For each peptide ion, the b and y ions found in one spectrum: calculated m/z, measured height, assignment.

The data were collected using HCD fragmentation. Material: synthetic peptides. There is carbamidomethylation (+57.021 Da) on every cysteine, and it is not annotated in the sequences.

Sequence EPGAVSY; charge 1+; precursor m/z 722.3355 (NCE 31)
{355.161, 42%} (b4)
{454.230, 100%} (b5)
{541.262, 37%} (b6)
{593.293, 48%} (y6)

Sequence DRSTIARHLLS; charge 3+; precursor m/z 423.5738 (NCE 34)
{106.050, 16%} (y1)
{110.071, 11%} (Imm-H)
{180.087, 2%} (b3^2+)
{219.134, 7%} (y2)
{235.142, 1%} (y4^2+)
{272.135, 2%} (b2)
{348.711, 1%} (y6^2+)
{359.167, 1%} (b3)
{400.722, 28%} (b7^2+)
{460.215, 4%} (b4)
{469.252, 100%} (b8^2+)
{525.794, 59%} (b9^2+)
{573.299, 1%} (b5)
{582.336, 3%} (b10^2+)
{625.378, 1%} (y5)
{644.336, 1%} (b6)
{696.415, 2%} (y6)
{800.437, 5%} (b7)

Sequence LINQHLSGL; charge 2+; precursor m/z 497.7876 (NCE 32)
{132.102, 21%} (y1)
{189.123, 23%} (y2)
{227.175, 33%} (b2)
{276.155, 7%} (y3)
{341.218, 4%} (b3)
{384.704, 2%} (y7^2+)
{389.239, 3%} (y4)
{441.246, 3%} (y8^2+)
{469.277, 2%} (b4)
{526.298, 55%} (y5)
{606.336, 27%} (b5)
{654.357, 9%} (y6)
{719.420, 7%} (b6)
{768.400, 100%} (y7)
{806.452, 7%} (b7)
{863.473, 6%} (b8)
{881.484, 28%} (y8)

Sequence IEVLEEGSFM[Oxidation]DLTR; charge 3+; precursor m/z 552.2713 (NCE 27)
{243.134, 100%} (b2)
{326.160, 11%} (y5^2+)
{342.202, 28%} (b3)
{389.251, 21%} (y3)
{399.694, 26%} (y6^2+)
{504.278, 46%} (y4)
{651.313, 45%} (y5)
{706.840, 11%} (y12^2+)
{857.425, 11%} (b8)
{942.435, 20%} (y8)
{1200.520, 17%} (y10)

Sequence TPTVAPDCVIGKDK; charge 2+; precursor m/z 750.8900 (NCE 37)
{147.113, 20%} (y1)
{199.108, 75%} (b2)
{262.140, 30%} (y2)
{300.155, 40%} (b3)
{390.235, 8%} (y3)
{399.224, 18%} (b4)
{447.256, 66%} (y4)
{470.261, 12%} (b5)
{516.263, 15%} (y9^2+)
{551.782, 6%} (y10^2+)
{560.340, 46%} (y5)
{659.409, 9%} (y6)
{819.439, 39%} (y7)
{934.466, 14%} (y8)
{1031.519, 100%} (y9)
{1102.556, 61%} (y10)
{1201.625, 14%} (y11)
{1302.672, 15%} (y12)

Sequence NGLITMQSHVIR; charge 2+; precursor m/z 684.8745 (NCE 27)
{172.072, 21%} (b2)
{175.119, 9%} (y1)
{285.156, 81%} (b3)
{288.203, 8%} (y2)
{387.271, 5%} (y3)
{398.240, 12%} (b4)
{435.734, 2%} (y7^2+)
{486.258, 11%} (y8^2+)
{524.330, 6%} (y4)
{542.800, 25%} (y9^2+)
{599.342, 8%} (y10^2+)
{611.362, 16%} (y5)
{627.853, 12%} (y11^2+)
{630.328, 2%} (b6)
{739.421, 23%} (y6)
{758.387, 2%} (b7)
{845.419, 1%} (b8)
{870.461, 30%} (y7)
{971.509, 100%} (y8)
{982.477, 3%} (b9)
{1081.546, 4%} (b10)
{1084.593, 56%} (y9)
{1194.630, 5%} (b11)
{1197.677, 2%} (y10)

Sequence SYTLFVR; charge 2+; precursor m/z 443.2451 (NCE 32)
{175.119, 36%} (y1)
{251.103, 16%} (b2)
{267.674, 2%} (y4^2+)
{274.187, 6%} (y2)
{352.150, 4%} (b3)
{421.256, 36%} (y3)
{534.340, 32%} (y4)
{635.388, 100%} (y5)
{798.451, 3%} (y6)

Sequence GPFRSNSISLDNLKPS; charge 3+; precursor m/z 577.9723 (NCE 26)
{106.050, 2%} (y1)
{155.081, 3%} (b2)
{203.103, 100%} (y2)
{279.666, 2%} (y5^2+)
{302.150, 1%} (b3)
{330.167, 2%} (b6^2+)
{331.198, 29%} (y3)
{337.179, 3%} (y6^2+)
{373.683, 24%} (b7^2+)
{393.721, 15%} (y7^2+)
{430.225, 16%} (b8^2+)
{437.237, 17%} (y8^2+)
{444.282, 10%} (y4)
{458.251, 10%} (b4)
{473.741, 25%} (b9^2+)
{493.779, 3%} (y9^2+)
{530.283, 6%} (b10^2+)
{537.295, 1%} (y10^2+)
{545.283, 5%} (b5)
{558.325, 25%} (y5)
{587.796, 13%} (b11^2+)
{644.818, 9%} (b12^2+)
{659.326, 9%} (b6)
{673.352, 60%} (y6)
{701.360, 11%} (b13^2+)
{715.884, 1%} (y13^2+)
{746.358, 60%} (b7)
{765.407, 6%} (b14^2+)
{786.436, 23%} (y7)
{789.418, 6%} (y14^2+)
{859.442, 35%} (b8)
{873.468, 90%} (y8)
{946.474, 18%} (b9)
{986.552, 3%} (y9)
{1059.558, 3%} (b10)
{1073.584, 1%} (y10)
{1174.585, 3%} (b11)
{1288.628, 2%} (b12)
{1401.712, 6%} (b13)

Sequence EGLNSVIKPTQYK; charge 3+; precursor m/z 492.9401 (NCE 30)
{147.113, 15%} (y1)
{187.071, 6%} (b2)
{310.176, 12%} (y2)
{318.671, 12%} (y5^2+)
{382.719, 35%} (y6^2+)
{438.235, 6%} (y3)
{439.261, 20%} (y7^2+)
{488.795, 24%} (y8^2+)
{532.311, 87%} (y9^2+)
{539.282, 7%} (y4)
{589.332, 76%} (y10^2+)
{636.335, 100%} (y5)
{645.874, 12%} (y11^2+)
{674.385, 16%} (y12^2+)
{764.430, 20%} (y6)
{877.514, 22%} (y7)
{976.583, 4%} (y8)

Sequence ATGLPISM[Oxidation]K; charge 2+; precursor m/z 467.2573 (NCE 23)
{147.113, 1%} (y1)
{173.092, 14%} (b2)
{230.114, 8%} (b3)
{294.148, 1%} (y2)
{296.162, 12%} (y5^2+)
{343.198, 16%} (b4)
{352.704, 1%} (y6^2+)
{381.180, 4%} (y3)
{431.739, 4%} (y8^2+)
{440.250, 1%} (b5)
{494.264, 2%} (y4)
{553.334, 1%} (b6)
{591.317, 100%} (y5)
{704.401, 3%} (y6)
{761.423, 34%} (y7)
{862.470, 2%} (y8)

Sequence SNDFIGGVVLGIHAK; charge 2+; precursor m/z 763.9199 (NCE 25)
{147.113, 2%} (y1)
{202.082, 5%} (b2)
{218.150, 4%} (y2)
{317.109, 29%} (b3)
{355.209, 14%} (y3)
{464.178, 33%} (b4)
{468.293, 2%} (y4)
{475.793, 1%} (y10^2+)
{525.314, 15%} (y5)
{532.335, 2%} (y11^2+)
{577.262, 14%} (b5)
{605.869, 6%} (y12^2+)
{634.283, 3%} (b6)
{638.398, 12%} (y6)
{663.382, 6%} (y13^2+)
{691.305, 2%} (b7)
{720.404, 2%} (y14^2+)
{737.467, 19%} (y7)
{790.373, 5%} (b8)
{836.535, 5%} (y8)
{889.441, 3%} (b9)
{893.557, 17%} (y9)
{950.578, 100%} (y10)
{1002.525, 3%} (b10)
{1059.547, 1%} (b11)
{1063.662, 32%} (y11)
{1172.631, 2%} (b12)
{1210.731, 6%} (y12)
{1309.690, 3%} (b13)
{1325.758, 4%} (y13)
{1380.727, 2%} (b14)

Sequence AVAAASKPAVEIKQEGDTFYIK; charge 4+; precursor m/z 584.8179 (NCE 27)
{147.113, 5%} (y1)
{171.113, 30%} (b2)
{242.150, 11%} (b3)
{260.197, 2%} (y2)
{313.187, 2%} (b4)
{423.260, 1%} (y3)
{471.256, 1%} (b6)
{498.280, 1%} (b11^2+)
{550.767, 2%} (y9^2+)
{570.329, 1%} (y4)
{579.973, 3%} (y15^3+)
{614.814, 4%} (y10^2+)
{622.672, 2%} (y16^3+)
{651.682, 3%} (y17^3+)
{671.356, 9%} (y11^2+)
{675.361, 20%} (y18^3+)
{693.025, 2%} (b20^3+)
{696.404, 1%} (b8)
{699.041, 27%} (y19^3+)
{722.720, 100%} (y20^3+)
{735.877, 3%} (y12^2+)
{785.412, 2%} (y13^2+)
{786.403, 1%} (y6)
{820.930, 2%} (y14^2+)
{843.425, 3%} (y7)
{869.457, 18%} (y15^2+)
{933.504, 2%} (y16^2+)
{972.467, 3%} (y8)
{977.020, 2%} (y17^2+)
{1012.539, 2%} (y18^2+)
{1100.526, 4%} (y9)
{1228.621, 1%} (y10)

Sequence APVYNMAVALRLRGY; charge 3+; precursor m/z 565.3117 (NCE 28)
{169.097, 23%} (b2)
{182.081, 2%} (y1)
{239.103, 1%} (y2)
{268.166, 11%} (b3)
{424.759, 1%} (y7^2+)
{431.229, 3%} (b4)
{474.293, 1%} (y8^2+)
{508.288, 1%} (y4)
{509.811, 6%} (y9^2+)
{545.272, 1%} (b5)
{575.332, 9%} (y10^2+)
{632.353, 37%} (y11^2+)
{676.312, 1%} (b6)
{713.885, 100%} (y12^2+)
{747.349, 1%} (b7)
{756.927, 1%} (b14^2+)
{763.419, 73%} (y13^2+)
{811.945, 12%} (y14^2+)